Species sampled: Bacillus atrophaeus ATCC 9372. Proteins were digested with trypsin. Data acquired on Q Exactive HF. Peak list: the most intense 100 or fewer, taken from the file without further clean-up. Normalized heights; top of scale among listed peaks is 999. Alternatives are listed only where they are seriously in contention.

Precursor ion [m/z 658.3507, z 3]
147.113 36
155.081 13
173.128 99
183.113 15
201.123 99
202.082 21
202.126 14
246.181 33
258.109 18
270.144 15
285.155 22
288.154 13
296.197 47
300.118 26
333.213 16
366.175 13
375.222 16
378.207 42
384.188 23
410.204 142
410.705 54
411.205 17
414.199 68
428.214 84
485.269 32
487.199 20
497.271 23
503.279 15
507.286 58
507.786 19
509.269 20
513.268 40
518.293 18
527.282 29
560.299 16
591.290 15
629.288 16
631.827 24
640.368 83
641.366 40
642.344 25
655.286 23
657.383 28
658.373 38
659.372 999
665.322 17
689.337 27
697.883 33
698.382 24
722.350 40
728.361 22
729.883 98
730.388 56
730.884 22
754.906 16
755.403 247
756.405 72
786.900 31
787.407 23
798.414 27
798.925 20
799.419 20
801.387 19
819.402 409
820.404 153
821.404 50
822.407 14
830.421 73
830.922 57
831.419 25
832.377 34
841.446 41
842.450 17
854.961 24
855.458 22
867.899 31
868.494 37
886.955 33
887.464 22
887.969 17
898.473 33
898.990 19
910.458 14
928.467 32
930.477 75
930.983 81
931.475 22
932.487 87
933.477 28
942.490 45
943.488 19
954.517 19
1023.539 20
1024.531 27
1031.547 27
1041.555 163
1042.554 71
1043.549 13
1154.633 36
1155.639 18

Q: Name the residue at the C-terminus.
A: Lysine, i.e. K.

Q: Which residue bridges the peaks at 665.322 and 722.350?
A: The peaks are 57.028 apart, matching glycine (G) with residue mass 57.021.

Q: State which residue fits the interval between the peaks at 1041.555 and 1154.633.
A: The spacing comes out at 113.078. That corresponds to leucine or isoleucine (L/I), residue mass 113.084.

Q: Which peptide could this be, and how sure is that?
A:
1) ISISNPSDKVLPGM[Oxidation]NASVK	firm

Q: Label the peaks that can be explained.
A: y1 147.113 | y2 246.181 | y3 333.213 | y5 518.293 | y6 665.322 | y7 722.350 | y8 819.402 | y8^2 410.204 | y9 932.487 | y10 1031.547 | y14^2 729.883 | y15^2 786.900 | y16^2 830.421 | y17^2 886.955 | y18^2 930.477 | b2 201.123 | b9 942.490 | b10 1041.555 | b11 1154.633 | y8-CH4SO 755.403 | y8-H2O 801.387 | y8-CH4SO^2 378.207 | y14-CH4SO^2 697.883 | y15-CH4SO^2 754.906 | y17-CH4SO^2 854.961 | y18-CH4SO^2 898.473 | b2-H2O 183.113 | b3-H2O 296.197 | b5-H2O 497.271 | b10-H2O 1023.539 | b10-NH3 1024.531 | a2 173.128 | int PG 155.081 | int SN 202.082 | int SIS-H2O 270.144 | int SIS 288.154 | int PSD 300.118 | int PSDK 428.214 | int PGM[Oxidation]NA 487.199 | int PSDKV 527.282 | int PSDKVL 640.368 | b2 isotope 202.126 | y8^2 isotope 410.705 | y8^2 2nd isotope 411.205 | int PSDKVL isotope 641.366 | y14-CH4SO^2 isotope 698.382 | y14^2 isotope 730.388 | y14^2 2nd isotope 730.884 | y8-CH4SO isotope 756.405 | y15^2 isotope 787.407 | y8 isotope 820.404 | y8 2nd isotope 821.404 | y8 3rd isotope 822.407 | y16^2 isotope 830.922 | y16^2 2nd isotope 831.419 | y17-CH4SO^2 isotope 855.458 | y17^2 isotope 887.464 | y17^2 2nd isotope 887.969 | y18^2 isotope 930.983 | b9 isotope 943.488 | b10 isotope 1042.554 | b10 2nd isotope 1043.549 | b11 isotope 1155.639

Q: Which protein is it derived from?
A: YhbJ (BATR1942_02100, A0ABN3Z641), residues 189 to 207.